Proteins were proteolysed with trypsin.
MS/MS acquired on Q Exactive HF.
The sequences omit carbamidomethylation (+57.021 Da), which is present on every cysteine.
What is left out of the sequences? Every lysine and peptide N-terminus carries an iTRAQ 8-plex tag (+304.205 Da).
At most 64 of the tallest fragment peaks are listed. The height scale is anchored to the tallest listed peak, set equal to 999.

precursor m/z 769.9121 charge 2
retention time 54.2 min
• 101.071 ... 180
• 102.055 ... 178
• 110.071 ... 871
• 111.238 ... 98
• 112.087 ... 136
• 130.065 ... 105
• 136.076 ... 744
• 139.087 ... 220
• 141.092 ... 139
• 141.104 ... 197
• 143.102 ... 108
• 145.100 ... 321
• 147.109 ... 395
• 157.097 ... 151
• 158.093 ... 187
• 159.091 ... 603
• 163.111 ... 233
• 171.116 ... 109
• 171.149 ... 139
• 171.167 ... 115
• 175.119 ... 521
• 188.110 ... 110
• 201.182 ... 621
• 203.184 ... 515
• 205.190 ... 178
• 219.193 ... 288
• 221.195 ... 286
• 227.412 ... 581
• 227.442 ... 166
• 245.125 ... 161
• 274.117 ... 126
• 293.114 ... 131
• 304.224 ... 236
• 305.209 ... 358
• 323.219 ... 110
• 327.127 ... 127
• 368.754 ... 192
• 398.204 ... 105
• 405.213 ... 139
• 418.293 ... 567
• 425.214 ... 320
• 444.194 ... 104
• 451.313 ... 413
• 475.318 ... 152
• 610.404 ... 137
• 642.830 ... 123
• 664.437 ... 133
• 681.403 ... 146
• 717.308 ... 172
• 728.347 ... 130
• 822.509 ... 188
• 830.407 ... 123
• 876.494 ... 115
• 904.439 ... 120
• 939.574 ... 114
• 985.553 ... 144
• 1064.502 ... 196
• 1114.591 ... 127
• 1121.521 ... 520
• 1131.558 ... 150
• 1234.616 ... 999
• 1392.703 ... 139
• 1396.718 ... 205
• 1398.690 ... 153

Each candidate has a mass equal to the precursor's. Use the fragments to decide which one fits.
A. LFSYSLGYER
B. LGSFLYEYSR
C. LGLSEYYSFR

B
The b and y ion matches total 3 for A, 11 for B and 5 for C.

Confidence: firm, 99%
Labelled peaks:
m/z 175.119: y1
m/z 425.214: y3
m/z 717.308: y5
m/z 830.407: y6
m/z 1064.502: y8
m/z 1121.521: y9
m/z 418.293: b1
m/z 475.318: b2
m/z 822.509: b5
m/z 985.553: b6
m/z 1114.591: b7
m/z 158.093: y1-NH3
m/z 245.125: y2-NH3
m/z 405.213: internal-GSFL
m/z 102.055: immonium E
m/z 112.087: immonium R-NH3
m/z 136.076: immonium Y
m/z 305.209: intact tag